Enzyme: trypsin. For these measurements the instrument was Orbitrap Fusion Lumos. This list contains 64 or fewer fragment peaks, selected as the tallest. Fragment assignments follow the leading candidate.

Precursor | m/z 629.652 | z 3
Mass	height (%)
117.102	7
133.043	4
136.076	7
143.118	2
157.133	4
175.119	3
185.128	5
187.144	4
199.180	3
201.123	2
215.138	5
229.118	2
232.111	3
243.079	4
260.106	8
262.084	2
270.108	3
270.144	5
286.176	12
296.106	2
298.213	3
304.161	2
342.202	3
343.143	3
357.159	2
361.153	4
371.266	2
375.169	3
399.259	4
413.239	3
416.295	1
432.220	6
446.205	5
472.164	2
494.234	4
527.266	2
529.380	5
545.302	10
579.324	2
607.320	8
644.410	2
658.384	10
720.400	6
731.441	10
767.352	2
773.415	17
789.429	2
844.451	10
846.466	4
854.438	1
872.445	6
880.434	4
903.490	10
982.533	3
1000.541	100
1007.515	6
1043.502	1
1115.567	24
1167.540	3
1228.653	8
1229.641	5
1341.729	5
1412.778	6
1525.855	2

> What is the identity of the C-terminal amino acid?
Arginine, written R.

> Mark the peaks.
- 175.119: y1 +R
- 304.161: y2 +E
- 432.220: y3 +Q
- 545.302: y4 +I
- 658.384: y5 +L
- 773.415: y6 +D
- 844.451: y7 +A
- 1007.515: y8 +Y
- 1167.540: y9 +C[Carbamidomethyl]
- 494.234: b4
- 607.320: b5 +L
- 720.400: b6 +I
- 880.434: b7 +C[Carbamidomethyl]
- 1043.502: b8 +Y
- 215.138: a2
- 579.324: a5
- 342.202: int. DLI
- 413.239: int. ADLI
- 133.043: Imm-C(cam)
- 136.076: Imm-Y

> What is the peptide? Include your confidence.
IEHNLIC[Carbamidomethyl]YADLIQER
Est. probability: 0.99